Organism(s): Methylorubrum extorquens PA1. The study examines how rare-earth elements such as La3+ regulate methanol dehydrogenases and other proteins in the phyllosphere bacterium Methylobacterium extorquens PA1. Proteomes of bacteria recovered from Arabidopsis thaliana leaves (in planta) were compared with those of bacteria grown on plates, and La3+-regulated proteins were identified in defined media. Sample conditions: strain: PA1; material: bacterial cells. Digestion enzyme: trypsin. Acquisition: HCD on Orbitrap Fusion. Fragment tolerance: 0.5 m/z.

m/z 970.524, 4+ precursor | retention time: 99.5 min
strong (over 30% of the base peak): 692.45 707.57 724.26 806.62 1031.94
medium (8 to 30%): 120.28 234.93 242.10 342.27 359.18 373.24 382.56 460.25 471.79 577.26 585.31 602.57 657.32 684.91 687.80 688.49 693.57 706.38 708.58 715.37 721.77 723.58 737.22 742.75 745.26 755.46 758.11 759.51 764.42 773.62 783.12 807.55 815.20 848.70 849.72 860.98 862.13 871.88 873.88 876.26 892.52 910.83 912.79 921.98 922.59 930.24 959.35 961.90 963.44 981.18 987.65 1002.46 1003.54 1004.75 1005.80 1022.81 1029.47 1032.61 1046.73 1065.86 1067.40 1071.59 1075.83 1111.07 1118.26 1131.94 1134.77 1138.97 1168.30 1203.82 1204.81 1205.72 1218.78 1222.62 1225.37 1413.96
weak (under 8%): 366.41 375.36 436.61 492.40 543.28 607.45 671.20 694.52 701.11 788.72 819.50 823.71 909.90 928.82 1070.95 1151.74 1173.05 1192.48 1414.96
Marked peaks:
359.18,y3 +LAR
692.45,y6 +PHV
1075.83,y10
1203.82,y11 +Q
602.57,y11²⁺
1413.96,y13 +PI
707.57,y13²⁺
758.11,y14²⁺ +T
806.62,y15²⁺ +P
1003.54,y18²⁺ +YTE
1031.94,y19²⁺ +G
1067.40,y20²⁺ +A
1168.30,y22²⁺ +TT
234.93,b2 +SF
723.58,b14²⁺
823.71,b16²⁺ +VT
909.90,b18²⁺ +TA
1134.77,b22²⁺
342.27,y3-NH3
120.28,Imm-F
693.57,y6 iso1
1204.81,y11 iso1
1414.96,y13 iso1
Best candidate: SFADLGLSDKVLQAVTTAGYTEPTPIQAQAIPHVLAR
Estimated confidence: 0.99
Molecular formula: C174H280N46O54 | Matched intensity: 36% | Cleavages seen: 14 of 36 | Stretches of unproven order: S1-F2, A3-A14, Y20-E22, P25-I26, A28-I31, P32-V34, L35-R37